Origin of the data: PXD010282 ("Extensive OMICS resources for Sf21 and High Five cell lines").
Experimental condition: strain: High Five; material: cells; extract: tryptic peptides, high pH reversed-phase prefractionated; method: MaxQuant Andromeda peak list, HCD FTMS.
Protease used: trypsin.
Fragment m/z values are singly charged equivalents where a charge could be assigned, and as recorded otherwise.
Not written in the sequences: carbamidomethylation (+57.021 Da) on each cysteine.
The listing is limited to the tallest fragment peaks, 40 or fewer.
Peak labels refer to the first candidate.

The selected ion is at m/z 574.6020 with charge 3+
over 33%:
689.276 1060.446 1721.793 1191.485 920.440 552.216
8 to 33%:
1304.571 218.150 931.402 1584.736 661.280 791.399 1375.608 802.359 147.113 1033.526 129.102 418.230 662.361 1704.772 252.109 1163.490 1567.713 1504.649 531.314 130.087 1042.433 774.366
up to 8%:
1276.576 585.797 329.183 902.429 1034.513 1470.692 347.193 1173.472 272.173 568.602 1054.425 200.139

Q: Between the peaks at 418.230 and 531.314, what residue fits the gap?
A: The spacing comes out at 113.084. That corresponds to leucine or isoleucine (L/I), residue mass 113.084.

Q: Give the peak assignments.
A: y1-H2O+ 129.102; y1-NH3+ 130.087; y1+ 147.113; y2-H2O+ 200.139; y2+ 218.150; b2+ 252.109; y3-H2O+ 329.183; y3+ 347.193; y4+ 418.230; y5+ 531.314; b5+ 552.216; p-H2O+++ 568.602; y10++ 585.797; a6+ 661.280; y6+ 662.361; b6+ 689.276; y7-NH3+ 774.366; y7+ 791.399; b7+ 802.359; y8-H2O+ 902.429; y8+ 920.440; b8+ 931.402; y9+ 1033.526; b9-H2O+ 1042.433; b9+ 1060.446; a10+ 1163.490; b10-H2O+ 1173.472; b10+ 1191.485; a11+ 1276.576; b11+ 1304.571; b12+ 1375.608; y13+ 1470.692; b13+ 1504.649; y14-NH3+ 1567.713; y14+ 1584.736; p+ 1721.793

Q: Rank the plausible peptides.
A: HNNADHLEEMLAEAK (secure, 99%)

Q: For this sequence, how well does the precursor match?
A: Against the calculated m/z of 574.6019, the error is +0.2 ppm.

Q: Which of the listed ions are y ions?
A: y1, y2, y3, y4, y5, y6, y7, y8, y9, y10, y13 and y14.

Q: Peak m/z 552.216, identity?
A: m/z 552.216 is b5+: the first 5 residues (HNNAD), charge 1+.

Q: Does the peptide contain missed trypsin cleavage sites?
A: No, none.